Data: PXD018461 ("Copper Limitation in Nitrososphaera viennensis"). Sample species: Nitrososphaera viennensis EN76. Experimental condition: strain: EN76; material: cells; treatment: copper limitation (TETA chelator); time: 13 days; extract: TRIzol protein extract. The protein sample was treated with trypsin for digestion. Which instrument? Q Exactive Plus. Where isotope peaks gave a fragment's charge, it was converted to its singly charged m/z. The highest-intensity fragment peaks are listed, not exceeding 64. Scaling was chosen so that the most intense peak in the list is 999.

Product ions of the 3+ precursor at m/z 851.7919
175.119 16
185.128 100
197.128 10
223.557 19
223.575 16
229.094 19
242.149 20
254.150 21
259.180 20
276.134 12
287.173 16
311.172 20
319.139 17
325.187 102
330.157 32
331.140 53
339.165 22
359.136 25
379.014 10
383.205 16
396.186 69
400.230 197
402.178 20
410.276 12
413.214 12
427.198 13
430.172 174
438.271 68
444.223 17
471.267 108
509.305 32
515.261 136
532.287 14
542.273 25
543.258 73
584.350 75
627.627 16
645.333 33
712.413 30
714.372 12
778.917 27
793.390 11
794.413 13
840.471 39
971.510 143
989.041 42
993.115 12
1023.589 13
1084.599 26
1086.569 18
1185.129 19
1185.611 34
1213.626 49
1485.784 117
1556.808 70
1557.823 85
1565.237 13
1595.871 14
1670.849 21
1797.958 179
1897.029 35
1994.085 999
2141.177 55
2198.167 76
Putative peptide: ALGNGFPVGAIAGSKEIMQQLAPAGR, 0.99
Modified residues: none; Chemical formula: C112H185N33O33S; Theoretical neutral mass: 2552.3533 Da; Matched intensity: 77%; Taxon: Nitrososphaera viennensis; Measured neutral mass: 2552.354 Da; Order taken from the database: A1-L2, G9-I11, G13-K15, P23-G25
Fragment annotation:
175.119 16 y_1
185.128 100 b_2
197.128 10 int(PV)
223.557 19 ?
223.575 16 ?
229.094 19 int(GNG)
242.149 20 b_3
254.150 21 int(PVG)
259.180 20 ?
276.134 12 ?
287.173 16 ?
311.172 20 ?
319.139 17 int(NGF)
325.187 102 int(PVGA)
330.157 32 ?
331.140 53 ?
339.165 22 b_4-NH3
359.136 25 ?
379.014 10 ?
383.205 16 y_4-NH3
396.186 69 b_5-NH3
400.230 197 y_4
402.178 20 ?
410.276 12 ?
413.214 12 b_5
427.198 13 ?
430.172 174 ?
438.271 68 int(PVGAI)
444.223 17 ?
471.267 108 y_5
509.305 32 int(PVGAIA)
515.261 136 ?
532.287 14 ?
542.273 25 b_6-H2O
543.258 73 b_6-NH3
584.350 75 y_6
627.627 16 ?
645.333 33 ?
712.413 30 y_7
714.372 12 ?
778.917 27 y_15^2
793.390 11 ?
794.413 13 ?
840.471 39 y_8
971.510 143 y_9
989.041 42 y_20-NH3^2
993.115 12 ?
1023.589 13 ?
1084.599 26 y_10
1086.569 18 ?
1185.129 19 y_24^2
1185.611 34 ?
1213.626 49 y_11
1485.784 117 y_14
1556.808 70 y_15
1557.823 85 y_15 13C
1565.237 13 ?
1595.871 14 ?
1670.849 21 ?
1797.958 179 y_18
1897.029 35 y_19
1994.085 999 y_20
2141.177 55 ?
2198.167 76 y_22